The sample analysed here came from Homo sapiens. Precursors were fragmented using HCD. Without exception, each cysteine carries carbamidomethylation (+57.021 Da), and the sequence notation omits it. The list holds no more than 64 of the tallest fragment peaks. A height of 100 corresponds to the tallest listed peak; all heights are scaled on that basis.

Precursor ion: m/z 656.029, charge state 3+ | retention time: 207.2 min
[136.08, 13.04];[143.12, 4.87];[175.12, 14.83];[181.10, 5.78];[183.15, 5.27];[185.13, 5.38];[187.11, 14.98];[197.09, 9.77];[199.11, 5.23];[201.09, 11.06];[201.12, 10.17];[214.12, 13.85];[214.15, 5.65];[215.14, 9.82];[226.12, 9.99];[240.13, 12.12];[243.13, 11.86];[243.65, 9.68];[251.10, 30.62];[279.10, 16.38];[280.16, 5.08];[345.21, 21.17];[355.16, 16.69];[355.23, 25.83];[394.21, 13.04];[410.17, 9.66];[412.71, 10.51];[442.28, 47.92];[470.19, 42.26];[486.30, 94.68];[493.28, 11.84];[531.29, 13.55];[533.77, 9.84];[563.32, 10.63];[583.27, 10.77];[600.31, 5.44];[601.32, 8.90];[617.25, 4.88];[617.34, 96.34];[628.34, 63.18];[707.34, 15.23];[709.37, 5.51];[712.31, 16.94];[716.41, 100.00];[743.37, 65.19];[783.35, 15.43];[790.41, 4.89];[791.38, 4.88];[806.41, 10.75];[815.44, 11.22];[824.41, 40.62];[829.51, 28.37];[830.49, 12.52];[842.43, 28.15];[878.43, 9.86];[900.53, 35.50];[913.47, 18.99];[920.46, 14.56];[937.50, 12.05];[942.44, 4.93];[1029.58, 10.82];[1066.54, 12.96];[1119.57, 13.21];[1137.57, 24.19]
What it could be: {"QLLPQEDLEALVMPTLR": "high"}
Modifications: none | Formula: C87H148N22O27S | Calculated mass: 1965.0605 Da | Protein match: Serine/threonine-protein phosphatase 2A 65 kDa regulatory subunit A alpha isoform (PPP2R1A, P30153) | Species: Homo sapiens | Precursor neutral mass: 1965.065 Da | Order taken from the database: Q1-L3, P4-D7, P14-L16
Peak labels:
716.41  y6
617.34  y5
486.30  y4
470.19  PQED internal
824.41  b7
900.53  y8
355.23  b3
1137.57  b10
712.31  PQEDLE internal
355.16  PQE internal
175.12  y1
1119.57  b10-H2O
1066.54  b9
937.50  b8
243.13  LE internal
201.09  EA internal
1029.58  y9
583.27  PQEDL internal
226.12  PQ internal
215.14  TL internal
243.65  y4++
181.10  PT-H2O internal
214.15  a2
600.31  y5-NH3
185.13  AL internal
199.11  PT internal